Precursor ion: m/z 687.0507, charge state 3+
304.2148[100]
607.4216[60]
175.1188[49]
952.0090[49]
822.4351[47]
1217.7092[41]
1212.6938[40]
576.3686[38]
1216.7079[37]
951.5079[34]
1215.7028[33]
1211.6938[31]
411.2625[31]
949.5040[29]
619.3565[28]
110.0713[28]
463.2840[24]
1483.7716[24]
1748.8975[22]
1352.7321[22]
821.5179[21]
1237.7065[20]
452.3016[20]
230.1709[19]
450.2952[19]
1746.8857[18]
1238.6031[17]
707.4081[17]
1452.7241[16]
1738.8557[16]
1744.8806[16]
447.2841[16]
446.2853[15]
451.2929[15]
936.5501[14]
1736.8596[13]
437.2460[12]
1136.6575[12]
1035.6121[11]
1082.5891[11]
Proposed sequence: [TMTpro]-GTIMDTTVDVDK[TMTpro]R - 99%
Mods: a TMTpro tag on the N-terminus and a TMTpro tag on K12 | Calculated monoisotopic mass: 2058.1276 Da | Precursor error: +1.3 ppm | Share of listed intensity explained: 49% | Bond coverage: 10 of 12 | Species: Homo sapiens
Ions assigned:
304.2148[100] <y2²⁺>
607.4216[60] <y2>
175.1188[49] <y1>
952.0090[49] <none>
822.4351[47] <b5>
1217.7092[41] <none>
1212.6938[40] <none>
576.3686[38] <b3>
1216.7079[37] <none>
951.5079[34] <none>
1215.7028[33] <none>
1211.6938[31] <none>
411.2625[31] <y4²⁺>
949.5040[29] <none>
619.3565[28] <y8²⁺>
110.0713[28] <none>
463.2840[24] <b2>
1483.7716[24] <y10>
1748.8975[22] <none>
1352.7321[22] <y9>
821.5179[21] <y4>
1237.7065[20] <y8>
452.3016[20] <none>
230.1709[19] <none>
450.2952[19] <none>
1746.8857[18] <none>
1238.6031[17] <none>
707.4081[17] <b4>
1452.7241[16] <b11>
1738.8557[16] <none>
1744.8806[16] <none>
447.2841[16] <none>
446.2853[15] <none>
451.2929[15] <none>
936.5501[14] <y5>
1736.8596[13] <none>
437.2460[12] <none>
1136.6575[12] <y7>
1035.6121[11] <y6>
1082.5891[11] <none>

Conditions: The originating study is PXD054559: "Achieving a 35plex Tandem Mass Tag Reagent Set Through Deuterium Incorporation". organism=Homo sapiens. Sample details: material: cells. Digestion was done with trypsin. MS/MS fragmentation: HCD.